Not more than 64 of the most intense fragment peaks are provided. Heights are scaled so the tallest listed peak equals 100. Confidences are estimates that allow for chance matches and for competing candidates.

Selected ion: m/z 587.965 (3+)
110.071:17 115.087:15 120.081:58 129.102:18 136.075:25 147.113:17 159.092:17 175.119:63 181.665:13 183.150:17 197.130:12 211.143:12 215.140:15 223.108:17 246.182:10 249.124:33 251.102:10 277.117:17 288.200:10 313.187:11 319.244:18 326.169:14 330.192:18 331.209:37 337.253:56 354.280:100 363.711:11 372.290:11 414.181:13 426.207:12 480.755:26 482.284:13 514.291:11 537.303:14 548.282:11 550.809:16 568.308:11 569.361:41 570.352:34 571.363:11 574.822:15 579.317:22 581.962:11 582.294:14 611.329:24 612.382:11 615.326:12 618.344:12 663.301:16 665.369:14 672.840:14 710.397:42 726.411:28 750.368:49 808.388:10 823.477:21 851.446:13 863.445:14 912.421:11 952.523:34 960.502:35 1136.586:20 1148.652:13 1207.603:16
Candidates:
- FESYSPVEIVEIGHR	99%
Elemental formula: C80H120N20O25 | Share of listed intensity explained: 31% | Cleavages seen: 9 of 14 | Protein match: ESX-2 secretion system protein EccA2 (eccA2, P9WPH7) | Position in protein: 503-517 | Neutral mass: 1760.873 Da
What each peak is: 110.071 (Imm-H); 120.081 (Imm-F); 136.075 (Imm-Y); 175.119 (y1); 249.124 (a2); 277.117 (b2); 326.169 (int(PVE)); 482.284 (y4); 574.822 (y10++); 581.962 (p-H2O+++); 582.294 (p-NH3+++); 611.329 (y5); 618.344 (y11++); 710.397 (y6); 823.477 (y7); 952.523 (y8); 1148.652 (y10)

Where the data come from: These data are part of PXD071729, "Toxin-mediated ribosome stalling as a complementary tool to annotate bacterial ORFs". Sample: Mycobacterium tuberculosis H37Rv. Proteolytic enzyme: trypsin. MS instrument: Orbitrap Eclipse.